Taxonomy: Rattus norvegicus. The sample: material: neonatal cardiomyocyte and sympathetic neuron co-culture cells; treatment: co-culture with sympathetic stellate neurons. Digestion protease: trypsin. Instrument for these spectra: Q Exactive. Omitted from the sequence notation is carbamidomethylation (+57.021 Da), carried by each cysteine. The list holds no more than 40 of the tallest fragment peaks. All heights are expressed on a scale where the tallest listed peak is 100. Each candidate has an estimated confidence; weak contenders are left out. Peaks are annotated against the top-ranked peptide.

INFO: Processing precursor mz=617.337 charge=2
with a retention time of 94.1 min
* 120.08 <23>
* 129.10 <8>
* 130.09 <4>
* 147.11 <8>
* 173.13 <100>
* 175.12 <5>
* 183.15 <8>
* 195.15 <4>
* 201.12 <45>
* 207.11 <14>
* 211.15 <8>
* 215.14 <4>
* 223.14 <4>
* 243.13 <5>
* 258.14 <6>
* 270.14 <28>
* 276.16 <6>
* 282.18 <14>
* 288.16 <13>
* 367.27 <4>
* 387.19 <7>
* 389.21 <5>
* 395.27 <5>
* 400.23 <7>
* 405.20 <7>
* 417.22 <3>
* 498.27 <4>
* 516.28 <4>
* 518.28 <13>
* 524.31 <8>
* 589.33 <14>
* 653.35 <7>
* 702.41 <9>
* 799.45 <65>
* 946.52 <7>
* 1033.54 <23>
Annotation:
m/z 120.08: imm F
m/z 129.10: y1-H2O
m/z 130.09: y1-NH3
m/z 147.11: y1
m/z 173.13: a2
m/z 183.15: PL-CO internal
m/z 201.12: b2
m/z 211.15: PL internal
m/z 215.14: LE-CO internal
m/z 243.13: LE internal
m/z 258.14: y2-H2O
m/z 270.14: b3-H2O
m/z 276.16: y2
m/z 282.18: PLA internal
m/z 288.16: b3
m/z 387.19: y3-H2O
m/z 395.27: PLAL internal
m/z 400.23: y7(2+)
m/z 405.20: y3
m/z 417.22: b4-H2O
m/z 518.28: y4
m/z 524.31: PLALE internal
m/z 589.33: y5
m/z 653.35: PLALEE internal
m/z 702.41: y6
m/z 799.45: y7
m/z 946.52: y8
m/z 1033.54: y9
Putative peptide: SLSFPLALEEK [very high, 99%]
Modified residues: none
Elemental formula: C57H92N12O18
Cleavages seen: 9 of 10
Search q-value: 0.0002
Precursor neutral mass: 1232.659 Da